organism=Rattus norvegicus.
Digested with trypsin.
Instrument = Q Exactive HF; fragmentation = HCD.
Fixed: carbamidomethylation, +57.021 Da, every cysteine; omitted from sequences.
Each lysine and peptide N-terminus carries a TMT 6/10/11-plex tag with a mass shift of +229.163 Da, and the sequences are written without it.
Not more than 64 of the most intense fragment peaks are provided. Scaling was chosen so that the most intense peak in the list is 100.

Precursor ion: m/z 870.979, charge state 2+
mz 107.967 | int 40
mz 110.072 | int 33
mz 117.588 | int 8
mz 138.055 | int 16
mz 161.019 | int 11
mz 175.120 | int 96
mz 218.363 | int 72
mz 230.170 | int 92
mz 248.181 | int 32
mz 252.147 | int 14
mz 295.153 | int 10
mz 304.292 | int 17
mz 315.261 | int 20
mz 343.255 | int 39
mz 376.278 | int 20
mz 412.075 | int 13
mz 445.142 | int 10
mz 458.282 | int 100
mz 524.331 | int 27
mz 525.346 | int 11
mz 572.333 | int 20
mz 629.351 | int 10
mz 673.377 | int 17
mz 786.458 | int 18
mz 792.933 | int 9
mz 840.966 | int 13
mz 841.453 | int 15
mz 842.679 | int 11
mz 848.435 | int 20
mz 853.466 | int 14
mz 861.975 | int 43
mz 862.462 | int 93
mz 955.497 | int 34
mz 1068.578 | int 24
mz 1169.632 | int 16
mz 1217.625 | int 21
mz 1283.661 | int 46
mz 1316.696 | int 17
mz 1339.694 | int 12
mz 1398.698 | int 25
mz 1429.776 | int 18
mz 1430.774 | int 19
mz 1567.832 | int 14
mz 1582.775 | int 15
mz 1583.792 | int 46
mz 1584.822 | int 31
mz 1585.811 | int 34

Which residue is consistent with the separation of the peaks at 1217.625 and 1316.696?
It works out to 99.071, which fits valine (V) (residue mass 99.068).

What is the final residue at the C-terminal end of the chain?
The residue is arginine (R).

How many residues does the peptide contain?
The peptide has 14 residues.

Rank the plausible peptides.
LDNTLGGTSEVIHR
Match confidence: high, 99%
Lower-ranked matches: -

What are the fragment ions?
110.072 (immonium H), 175.120 (y1), 230.170 (whole tag), 295.153 (y2-NH3), 315.261 (a1), 343.255 (b1), 458.282 (b2), 524.331 (y4), 673.377 (b4), 786.458 (b5), 841.453 (y7), 861.975 (precursor-H2O 2+), 862.462 (precursor-NH3 2+), 955.497 (y9), 1068.578 (y10), 1169.632 (y11), 1217.625 (b10), 1283.661 (y12), 1316.696 (b11), 1398.698 (y13), 1429.776 (b12), 1430.774 (b12 iso1)

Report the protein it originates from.
Paired amphipathic helix protein Sin3a (Sin3a, D3ZBP2), residues 654 to 667; the same sequence is also encoded elsewhere (other genes: 1).

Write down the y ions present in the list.
y1, y4, y7, y9, y10, y11, y12 and y13.

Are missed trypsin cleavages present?
None present.